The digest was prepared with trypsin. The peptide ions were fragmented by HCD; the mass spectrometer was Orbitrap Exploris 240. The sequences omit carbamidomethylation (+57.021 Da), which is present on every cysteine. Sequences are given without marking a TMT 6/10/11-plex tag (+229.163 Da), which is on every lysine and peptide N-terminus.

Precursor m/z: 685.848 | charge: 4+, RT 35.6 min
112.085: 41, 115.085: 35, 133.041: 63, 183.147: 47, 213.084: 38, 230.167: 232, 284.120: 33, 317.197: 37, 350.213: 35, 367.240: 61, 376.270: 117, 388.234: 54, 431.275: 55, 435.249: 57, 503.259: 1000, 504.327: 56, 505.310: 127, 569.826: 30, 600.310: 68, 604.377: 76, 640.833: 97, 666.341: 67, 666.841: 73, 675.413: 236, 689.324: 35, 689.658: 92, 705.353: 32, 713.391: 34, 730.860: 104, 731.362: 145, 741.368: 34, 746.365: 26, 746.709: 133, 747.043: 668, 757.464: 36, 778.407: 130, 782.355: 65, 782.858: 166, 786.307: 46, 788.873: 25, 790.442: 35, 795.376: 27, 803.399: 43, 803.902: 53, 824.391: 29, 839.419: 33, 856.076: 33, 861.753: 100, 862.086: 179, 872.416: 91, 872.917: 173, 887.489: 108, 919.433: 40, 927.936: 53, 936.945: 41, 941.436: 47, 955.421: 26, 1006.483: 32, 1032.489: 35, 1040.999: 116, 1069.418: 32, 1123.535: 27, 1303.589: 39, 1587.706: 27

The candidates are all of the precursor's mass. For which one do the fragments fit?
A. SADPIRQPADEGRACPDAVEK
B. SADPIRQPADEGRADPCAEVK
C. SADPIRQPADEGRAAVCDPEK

Final answer: A, SADPIRQPADEGRACPDAVEK.

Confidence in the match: very high
Peak assignments: imm(R-NH3) (112.085) | imm(C(cam)) (133.041) | DP internal (213.084) | cleaved tag (230.167) | ADP internal (284.120) | b1 (317.197) | PIR internal (367.240) | y1 (376.270) | b2 (388.234) | b6^2+ (435.249) | b3 (503.259) | y2 (505.310) | b4 (600.310) | y3 (604.377) | b10^2+ (640.833) | y10^2+ (666.341) | y10^2+ M+1 (666.841) | y4 (675.413) | b17^3+ (689.324) | b11^2+ (705.353) | b5 (713.391) | y11^2+ (730.860) | y11^2+ M+1 (731.362) | y18^3+ (746.709) | y5 (790.442) | b13-NH3^2+ (803.399) | b13-NH3^2+ M+1 (803.902) | y14^2+ (872.416) | y14^2+ M+1 (872.917) | y6 (887.489) | y15-NH3^2+ (927.936)